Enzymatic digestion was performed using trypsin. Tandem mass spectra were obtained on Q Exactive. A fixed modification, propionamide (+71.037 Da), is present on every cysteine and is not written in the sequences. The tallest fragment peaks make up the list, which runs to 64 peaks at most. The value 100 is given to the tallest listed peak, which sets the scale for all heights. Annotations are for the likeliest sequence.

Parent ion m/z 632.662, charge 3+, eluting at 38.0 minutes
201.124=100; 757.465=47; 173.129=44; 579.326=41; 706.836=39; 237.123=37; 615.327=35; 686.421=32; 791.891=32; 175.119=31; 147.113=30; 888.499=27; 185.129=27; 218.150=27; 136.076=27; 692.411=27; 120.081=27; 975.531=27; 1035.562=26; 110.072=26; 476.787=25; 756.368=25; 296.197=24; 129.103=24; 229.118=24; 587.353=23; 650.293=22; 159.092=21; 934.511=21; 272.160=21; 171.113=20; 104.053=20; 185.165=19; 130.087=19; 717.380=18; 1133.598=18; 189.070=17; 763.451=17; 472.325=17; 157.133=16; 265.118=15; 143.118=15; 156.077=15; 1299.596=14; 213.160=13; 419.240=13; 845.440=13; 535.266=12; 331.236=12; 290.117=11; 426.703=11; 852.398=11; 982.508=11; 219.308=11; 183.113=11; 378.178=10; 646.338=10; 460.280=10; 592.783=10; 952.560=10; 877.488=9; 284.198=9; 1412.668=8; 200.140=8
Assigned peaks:
ion	m/z
y1 +K	147.113
y2 +A	218.150
y3 +L	331.236
y4 +E	460.280
y6 +AD	646.338
y7 +A	717.380
y8 +Q	845.440
y9 +H	982.508
y10^2 +S	535.266
y11^2 +D	592.783
y12 +D	1299.596
y12^2	650.293
y13 +L	1412.668
y13^2	706.836
y14^2 +V	756.368
y15^2 +A	791.891
b2 +LS	201.124
y1-H2O	129.103
y1-NH3	130.087
y2-H2O	200.140
b2-H2O	183.113
b3-H2O	296.197
a2	173.129
int. SIA	272.160
int. IAV	284.198
imm. H	110.072
Likeliest peptide: LSIAVLDDSHQAADELAK
Reliability: 0.99
Modifications: none
Elemental formula: C81H134N22O30
Bond coverage: 15 of 17
Stretches of unproven order: L1-S2, A13-D14
Likely interfering peptide: MGTSMAVDIALR (2+), giving y1 175.119, b2 189.070, b3 290.117, y4 472.325, y5 587.353, y6 686.421, y8 888.499, y9 975.531, y11 1133.598